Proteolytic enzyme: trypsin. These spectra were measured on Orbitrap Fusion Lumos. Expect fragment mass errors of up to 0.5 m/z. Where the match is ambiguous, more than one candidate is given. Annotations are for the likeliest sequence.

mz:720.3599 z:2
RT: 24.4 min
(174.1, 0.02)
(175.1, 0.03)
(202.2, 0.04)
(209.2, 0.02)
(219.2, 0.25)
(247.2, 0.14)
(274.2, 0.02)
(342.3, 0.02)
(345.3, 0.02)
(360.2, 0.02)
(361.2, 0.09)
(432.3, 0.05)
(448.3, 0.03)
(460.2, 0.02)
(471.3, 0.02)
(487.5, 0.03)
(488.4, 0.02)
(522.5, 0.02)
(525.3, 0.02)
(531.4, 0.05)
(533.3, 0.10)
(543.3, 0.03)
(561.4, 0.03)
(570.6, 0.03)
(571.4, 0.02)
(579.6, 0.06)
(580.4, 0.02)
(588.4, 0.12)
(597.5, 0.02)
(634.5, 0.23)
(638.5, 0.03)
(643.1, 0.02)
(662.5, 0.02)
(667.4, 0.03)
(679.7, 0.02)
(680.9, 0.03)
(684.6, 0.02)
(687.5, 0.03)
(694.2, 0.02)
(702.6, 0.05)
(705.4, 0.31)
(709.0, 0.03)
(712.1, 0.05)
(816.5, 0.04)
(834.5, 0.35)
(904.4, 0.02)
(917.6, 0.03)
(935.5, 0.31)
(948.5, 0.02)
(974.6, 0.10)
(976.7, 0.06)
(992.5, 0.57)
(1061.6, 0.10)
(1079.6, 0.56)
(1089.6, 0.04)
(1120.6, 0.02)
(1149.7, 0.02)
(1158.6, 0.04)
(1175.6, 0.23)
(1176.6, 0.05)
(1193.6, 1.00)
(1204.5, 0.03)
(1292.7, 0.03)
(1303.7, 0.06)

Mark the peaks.
175.1 -> y1, 219.2 -> a2, 247.2 -> b2, 274.2 -> y2, 345.3 -> y3, 361.2 -> b3, 432.3 -> y4, 448.3 -> b4, 533.3 -> y5, 588.4 -> b6-18 or y12-18^2+, 597.5 -> y12^2+, 634.5 -> y6, 687.5 -> y7-18, 705.4 -> y7, 816.5 -> y8-18, 834.5 -> y8, 917.6 -> y9-18, 935.5 -> y9, 974.6 -> y10-18, 992.5 -> y10, 1061.6 -> y11-18, 1079.6 -> y11, 1175.6 -> y12-18, 1193.6 -> y12, 1292.7 -> y13

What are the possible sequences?
FVNSGTEATTSAVR, probability 99%

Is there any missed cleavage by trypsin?
The peptide contains none.

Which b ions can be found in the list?
b2, b3 and b4.

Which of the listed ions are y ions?
y1, y2, y3, y4, y5, y6, y7, y8, y9, y10, y11, y12 and y13.